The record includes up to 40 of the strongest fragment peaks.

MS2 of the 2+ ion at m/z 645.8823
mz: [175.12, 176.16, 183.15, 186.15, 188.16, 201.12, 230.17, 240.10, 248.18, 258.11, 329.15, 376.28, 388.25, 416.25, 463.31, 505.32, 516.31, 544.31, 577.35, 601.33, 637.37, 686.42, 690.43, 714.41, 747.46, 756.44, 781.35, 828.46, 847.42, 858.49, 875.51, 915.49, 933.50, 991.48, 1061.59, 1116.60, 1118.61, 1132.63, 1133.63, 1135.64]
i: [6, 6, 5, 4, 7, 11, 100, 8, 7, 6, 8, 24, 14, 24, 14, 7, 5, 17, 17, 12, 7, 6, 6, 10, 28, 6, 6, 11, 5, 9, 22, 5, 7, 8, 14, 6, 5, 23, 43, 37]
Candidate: (tmt)-WQGLNSK(tmt)
Confidence in the match: near certain
Mods: a TMT 6/10/11-plex tag on the N-terminus and a TMT 6/10/11-plex tag on K7; Calculated monoisotopic mass: 1289.7498 Da; Precursor mass error: +0.2 ppm; Cleavages seen: 6 of 6
Ions assigned:
- 376.28: y1
- 463.31: y2
- 577.35: y3
- 690.43: y4
- 747.46: y5
- 875.51: y6
- 416.25: b1
- 544.31: b2
- 601.33: b3
- 714.41: b4
- 828.46: b5
- 915.49: b6
- 858.49: y6-NH3
- 388.25: a1
- 516.31: a2
- 686.42: a4
- 637.37: precursor-NH3²⁺
- 230.17: intact tag

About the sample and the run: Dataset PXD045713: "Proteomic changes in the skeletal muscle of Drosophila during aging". Species of origin: Drosophila melanogaster. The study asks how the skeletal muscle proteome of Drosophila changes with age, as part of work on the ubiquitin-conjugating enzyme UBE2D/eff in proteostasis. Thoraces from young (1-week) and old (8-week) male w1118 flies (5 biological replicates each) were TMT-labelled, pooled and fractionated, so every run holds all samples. Sample conditions: run type: fraction series; strain: w1118; material: thorax (skeletal muscle), male; mixed conditions: age 1 week and 8 weeks; fraction: 7. Cleavage enzyme: trypsin. Which instrument and fragmentation? Orbitrap Fusion and HCD.